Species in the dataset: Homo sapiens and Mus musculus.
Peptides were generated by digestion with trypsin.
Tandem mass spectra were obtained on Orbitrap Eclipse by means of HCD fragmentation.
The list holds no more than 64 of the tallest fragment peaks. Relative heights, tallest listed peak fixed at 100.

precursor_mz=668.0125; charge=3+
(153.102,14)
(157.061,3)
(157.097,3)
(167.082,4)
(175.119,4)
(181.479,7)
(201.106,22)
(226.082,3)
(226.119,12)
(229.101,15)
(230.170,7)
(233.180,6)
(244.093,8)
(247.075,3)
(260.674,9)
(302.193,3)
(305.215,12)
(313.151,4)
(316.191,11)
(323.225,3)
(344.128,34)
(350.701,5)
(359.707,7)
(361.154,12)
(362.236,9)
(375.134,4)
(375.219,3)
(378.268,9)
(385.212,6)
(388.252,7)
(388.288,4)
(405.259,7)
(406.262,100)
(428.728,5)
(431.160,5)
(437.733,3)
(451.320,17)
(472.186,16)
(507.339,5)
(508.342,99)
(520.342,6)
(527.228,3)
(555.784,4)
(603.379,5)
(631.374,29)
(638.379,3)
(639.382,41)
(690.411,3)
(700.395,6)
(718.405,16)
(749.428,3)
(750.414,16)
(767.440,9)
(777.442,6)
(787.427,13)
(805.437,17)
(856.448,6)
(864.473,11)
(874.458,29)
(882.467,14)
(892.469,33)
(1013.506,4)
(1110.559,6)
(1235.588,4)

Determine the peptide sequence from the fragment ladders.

The precursor ion at m/z 668.0125 carries charge 3+, so its neutral mass is 2001.016 Da.

y ladder, read from the C-terminal end, beginning with water plus a proton (19.018):
y1 451.320: +432.302 = K(+304.21)
y2 508.342: +57.022 = G
y3 639.382: +131.040 = M
y4 767.440: +128.058 = Q
y5 882.467: +115.027 = D
y6 1013.506: +131.039 = M
y7 1110.559: +97.053 = P
What is left from the last y ion to MH+: 891.46 = a gap that this step does not resolve

b fragments, read from the N-terminus, starting with one proton (1.007):
b1 406.262: +405.255 = T with the terminal +304.21
b3 631.374: +225.112 = perhaps P + Q (order unknown)
b4 718.405: +87.031 = S
b5 805.437: +87.032 = S
b6 892.469: +87.032 = S
b 1235.588: +343.119 = a gap that this step does not resolve

Result: (tmtpro)-T[225.112 Da]SSSPMDQMGK(tmtpro), incomplete where a mass is shown.

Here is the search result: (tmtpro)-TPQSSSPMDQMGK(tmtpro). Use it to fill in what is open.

PQ weighs 225.111, for the gap of 225.112.
Peptide mass: 2001.016 Da (calculated).

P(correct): 0.99
Interpreted peaks: [(201.106, "internal PM-28"), (226.119, "internal PQ"), (229.101, "internal PM"), (244.093, "internal DQ"), (247.075, "internal MD"), (305.215, "tag ion"), (313.151, "internal PQS"), (344.128, "internal PMD"), (375.134, "internal MDQ"), (378.268, "a1"), (406.262, "b1"), (431.160, "internal SPMD"), (451.320, "y1"), (472.186, "internal PMDQ"), (508.342, "y2"), (555.784, "y7^2+"), (603.379, "a3"), (631.374, "b3"), (639.382, "y3"), (690.411, "a4"), (700.395, "b4-18"), (718.405, "b4"), (749.428, "y4-18"), (750.414, "y4-17"), (767.440, "y4"), (777.442, "a5"), (787.427, "b5-18"), (805.437, "b5"), (864.473, "a6"), (874.458, "b6-18"), (882.467, "y5"), (892.469, "b6"), (1013.506, "y6"), (1110.559, "y7"), (1235.588, "b9")]